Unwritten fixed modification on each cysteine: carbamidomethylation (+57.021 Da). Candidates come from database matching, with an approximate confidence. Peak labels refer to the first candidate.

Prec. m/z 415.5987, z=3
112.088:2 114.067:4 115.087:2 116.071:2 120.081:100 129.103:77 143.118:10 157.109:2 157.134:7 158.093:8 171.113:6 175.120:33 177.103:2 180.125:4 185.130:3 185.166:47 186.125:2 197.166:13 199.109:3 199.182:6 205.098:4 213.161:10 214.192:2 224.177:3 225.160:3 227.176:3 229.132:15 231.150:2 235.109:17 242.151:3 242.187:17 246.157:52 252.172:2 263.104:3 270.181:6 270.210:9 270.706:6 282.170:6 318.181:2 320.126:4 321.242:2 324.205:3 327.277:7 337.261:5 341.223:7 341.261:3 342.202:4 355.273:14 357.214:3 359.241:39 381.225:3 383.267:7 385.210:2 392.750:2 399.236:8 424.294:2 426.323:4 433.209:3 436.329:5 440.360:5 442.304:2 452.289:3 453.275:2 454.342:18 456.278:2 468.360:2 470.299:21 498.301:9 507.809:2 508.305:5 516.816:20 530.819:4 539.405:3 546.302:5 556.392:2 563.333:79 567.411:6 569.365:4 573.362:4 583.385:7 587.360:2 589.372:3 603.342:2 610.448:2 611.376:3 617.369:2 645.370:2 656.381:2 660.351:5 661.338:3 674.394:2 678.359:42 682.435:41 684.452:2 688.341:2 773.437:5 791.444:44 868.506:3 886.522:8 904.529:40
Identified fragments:
175.120  y1 +R
246.157  y2 +A
359.241  y3 +L
180.125  y3^2
563.333  y5 +FG
282.170  y5^2
678.359  y6 +D
791.444  y7 +I
904.529  y8 +I
516.816  y9^2 +K
213.161  b2 +LV
454.342  b4 +KI
157.109  y1-18
158.093  y1-17
229.132  y2-17
399.236  y4-17
546.302  y5-17
660.351  y6-18
661.338  y6-17
773.437  y7-18
886.522  y8-18
507.809  y9-18^2
508.305  y9-17^2
436.329  b4-18
185.166  a2
143.118  internal GL-28
157.134  internal LA-28
171.113  internal GL
177.103  internal FG-28
185.130  internal LA
199.182  internal II-28
205.098  internal FG
214.192  internal KI-28
227.176  internal II
235.109  internal DF-28
242.151  internal GLA
242.187  internal KI
263.104  internal DF
318.181  internal FGL
320.126  internal DFG
342.202  internal IID
355.273  internal KII
433.209  internal IDFG
470.299  internal KIID
112.088  imm. R-17
120.081  imm. F
Proposed sequence: LVKIIDFGLAR, 0.99
PTMs: none
Precursor error: +7.2 ppm
Bonds covered: 8 of 10
Taxon: Homo sapiens
Order taken from the database: L1-V2, F7-G8

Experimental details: Organism: Homo sapiens. How were the ions fragmented? By HCD.